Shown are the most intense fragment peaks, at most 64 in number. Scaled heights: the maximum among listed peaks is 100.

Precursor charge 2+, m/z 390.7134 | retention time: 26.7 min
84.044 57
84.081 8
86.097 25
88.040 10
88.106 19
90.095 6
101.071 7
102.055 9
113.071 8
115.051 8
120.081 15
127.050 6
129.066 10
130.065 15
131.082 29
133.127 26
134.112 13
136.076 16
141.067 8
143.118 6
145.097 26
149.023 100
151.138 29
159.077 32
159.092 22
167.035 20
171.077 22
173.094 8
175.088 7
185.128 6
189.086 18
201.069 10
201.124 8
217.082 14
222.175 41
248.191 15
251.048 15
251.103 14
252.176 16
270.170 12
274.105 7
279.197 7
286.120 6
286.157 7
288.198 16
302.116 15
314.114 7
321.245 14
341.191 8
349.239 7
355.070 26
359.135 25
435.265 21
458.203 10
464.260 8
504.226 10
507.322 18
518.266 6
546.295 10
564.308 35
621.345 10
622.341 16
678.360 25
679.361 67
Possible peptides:
1. TGDWVAK[+4.0251]: confident
Modifications: a SILAC label on K7
Bond coverage: 6 of 6
Protein match: Isoaspartyl peptidase/L-asparaginase (ASRGL1, Q7L266)
Position in protein: 271-277
Observed mass: 779.412 Da
Ions assigned:
84.044 57 none
84.081 8 none
86.097 25 none
88.040 10 immonium D
88.106 19 none
90.095 6 none
101.071 7 none
102.055 9 none
113.071 8 none
115.051 8 none
120.081 15 none
127.050 6 none
129.066 10 none
130.065 15 none
131.082 29 a2
133.127 26 y1-H2O
134.112 13 y1-NH3
136.076 16 none
141.067 8 b2-H2O
143.118 6 none
145.097 26 none
149.023 100 none
151.138 29 y1
159.077 32 b2
159.092 22 immonium W
167.035 20 none
171.077 22 none
173.094 8 none
175.088 7 none
185.128 6 none
189.086 18 none
201.069 10 none
201.124 8 none
217.082 14 none
222.175 41 y2
248.191 15 none
251.048 15 none
251.103 14 none
252.176 16 none
270.170 12 none
274.105 7 b3
279.197 7 none
286.120 6 none
286.157 7 none
288.198 16 none
302.116 15 none
314.114 7 none
321.245 14 y3
341.191 8 none
349.239 7 none
355.070 26 none
359.135 25 GDW internal
435.265 21 none
458.203 10 GDWV internal
464.260 8 none
504.226 10 none
507.322 18 y4
518.266 6 none
546.295 10 none
564.308 35 none
621.345 10 none
622.341 16 y5
678.360 25 none
679.361 67 y6

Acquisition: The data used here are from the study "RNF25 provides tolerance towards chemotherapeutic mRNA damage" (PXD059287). In terms of species, the sample is from Homo sapiens. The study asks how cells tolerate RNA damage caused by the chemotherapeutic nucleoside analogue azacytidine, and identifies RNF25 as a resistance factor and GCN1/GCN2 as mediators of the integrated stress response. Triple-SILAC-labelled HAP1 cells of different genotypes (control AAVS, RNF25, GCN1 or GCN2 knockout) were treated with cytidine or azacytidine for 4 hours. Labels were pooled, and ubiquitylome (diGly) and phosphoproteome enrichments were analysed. Recorded for this sample: strain: HAP1; material: cells; dose: 5 µM; time: 4 hours; extract: diGly (ubiquitin remnant) peptide enrichment. Proteolysis was carried out with trypsin. Tandem mass spectra were obtained on Q Exactive Plus by means of HCD fragmentation.